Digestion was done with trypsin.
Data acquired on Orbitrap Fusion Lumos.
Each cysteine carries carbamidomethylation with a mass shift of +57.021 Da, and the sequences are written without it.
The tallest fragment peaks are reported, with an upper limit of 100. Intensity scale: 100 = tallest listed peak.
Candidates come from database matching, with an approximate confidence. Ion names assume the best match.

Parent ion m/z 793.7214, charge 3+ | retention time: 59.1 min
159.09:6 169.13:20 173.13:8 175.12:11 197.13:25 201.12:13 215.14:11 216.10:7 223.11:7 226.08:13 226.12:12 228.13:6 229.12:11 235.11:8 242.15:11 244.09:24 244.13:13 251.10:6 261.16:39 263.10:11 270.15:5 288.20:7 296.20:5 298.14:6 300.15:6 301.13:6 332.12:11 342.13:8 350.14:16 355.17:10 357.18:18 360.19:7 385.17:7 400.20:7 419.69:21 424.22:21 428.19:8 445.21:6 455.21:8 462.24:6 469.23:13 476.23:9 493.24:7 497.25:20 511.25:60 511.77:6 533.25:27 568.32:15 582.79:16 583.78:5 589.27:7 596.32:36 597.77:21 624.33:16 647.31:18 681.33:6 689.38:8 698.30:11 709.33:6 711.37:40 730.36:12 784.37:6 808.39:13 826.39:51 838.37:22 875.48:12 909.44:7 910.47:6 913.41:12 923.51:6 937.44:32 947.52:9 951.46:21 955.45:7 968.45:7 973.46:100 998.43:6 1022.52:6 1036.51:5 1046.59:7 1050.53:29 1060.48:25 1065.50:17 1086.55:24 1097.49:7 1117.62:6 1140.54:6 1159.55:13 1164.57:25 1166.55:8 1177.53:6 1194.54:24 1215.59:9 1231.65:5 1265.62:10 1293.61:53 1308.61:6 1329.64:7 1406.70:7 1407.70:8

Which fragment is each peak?
m/z 973.46: y_8
m/z 511.25: y_4
m/z 1293.61: b_11
m/z 826.39: y_7
m/z 711.37: y_6
m/z 261.16: y_2
m/z 596.32: b_5
m/z 937.44: b_8
m/z 1050.53: b_9
m/z 197.13: b_2
m/z 1164.57: b_10
m/z 244.09: internal NE
m/z 1086.55: y_9
m/z 424.22: y_3
m/z 497.25: internal PVYH
m/z 169.13: a_2
m/z 647.31: b_11^2
m/z 357.18: internal EIN
m/z 582.79: b_10^2
m/z 624.33: y_5
m/z 350.14: internal FDS
m/z 568.32: a_5
m/z 201.12: internal SI
m/z 244.13: y_2-17
m/z 226.08: internal NE-18
m/z 469.23: b_8^2
m/z 698.30: internal PDEINE
m/z 332.12: internal FDS-18
m/z 263.10: internal FD
m/z 1265.62: a_11
m/z 1215.59: y_10
m/z 235.11: internal FD-28
m/z 1407.70: b_12+i
m/z 173.13: internal SI-28
m/z 455.21: internal PDEI
m/z 342.13: internal PDE
m/z 955.45: y_8-18
m/z 400.20: internal VYH
m/z 1406.70: b_12
m/z 223.11: internal SY-28
m/z 1329.64: y_11
m/z 909.44: a_8
m/z 493.24: y_4-18
m/z 216.10: internal NE-28
m/z 360.19: internal PVY
m/z 709.33: internal PVYHPD
m/z 301.13: internal YH
m/z 251.10: internal SY
m/z 228.13: internal IN
m/z 1140.54: y_19^2
m/z 296.20: b_3

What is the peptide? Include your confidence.
VPVYHPDEINEIFDSISYNK
Match confidence: 99%